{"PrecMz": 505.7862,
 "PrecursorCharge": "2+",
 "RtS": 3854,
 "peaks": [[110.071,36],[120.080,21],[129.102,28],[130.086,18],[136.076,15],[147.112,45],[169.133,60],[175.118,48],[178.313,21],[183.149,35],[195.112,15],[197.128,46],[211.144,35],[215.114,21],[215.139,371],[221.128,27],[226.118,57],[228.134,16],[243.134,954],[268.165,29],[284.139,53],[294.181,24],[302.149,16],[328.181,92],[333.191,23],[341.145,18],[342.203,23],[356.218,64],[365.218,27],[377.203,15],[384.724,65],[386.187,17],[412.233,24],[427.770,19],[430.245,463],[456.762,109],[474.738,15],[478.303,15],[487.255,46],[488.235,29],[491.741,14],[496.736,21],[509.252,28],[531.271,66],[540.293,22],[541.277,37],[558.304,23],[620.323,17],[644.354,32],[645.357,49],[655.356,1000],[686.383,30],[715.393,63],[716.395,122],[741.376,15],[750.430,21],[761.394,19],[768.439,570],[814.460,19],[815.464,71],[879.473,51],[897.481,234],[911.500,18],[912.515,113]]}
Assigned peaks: {"y(1)-H2O": 129.102, "y(1)-NH3": 130.086, "y(1)": 147.112, "IP-CO internal": 183.149, "IP internal": 211.144, "a(2)": 215.139, "PQ internal": 226.118, "b(2)": 243.134, "PW internal": 284.139, "y(5)++": 328.181, "y(2)": 333.191, "b(3)": 356.218, "y(6)++": 384.724, "y(3)-H2O": 412.233, "y(3)": 430.245, "PQPW internal": 509.252, "y(4)-H2O": 540.293, "y(4)-NH3": 541.277, "y(4)": 558.304, "y(5)": 655.356, "y(6)": 768.439, "y(7)-H2O": 879.473, "y(7)": 897.481}
Top hit: IEIPQPWK (secure)
Mods: none
Error: -1.8 ppm
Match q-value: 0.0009

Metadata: Species in the dataset: Yarrowia lipolytica and Rhodotorula toruloides. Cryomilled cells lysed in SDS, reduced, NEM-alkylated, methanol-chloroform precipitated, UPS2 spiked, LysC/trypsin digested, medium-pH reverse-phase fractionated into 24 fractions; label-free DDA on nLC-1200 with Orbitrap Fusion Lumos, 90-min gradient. Conditions of this sample: strain: IFO0880; material: cells; method: label-free data-dependent acquisition, Orbitrap Fusion Lumos. Digest: trypsin. The peptide ions were fragmented by HCD.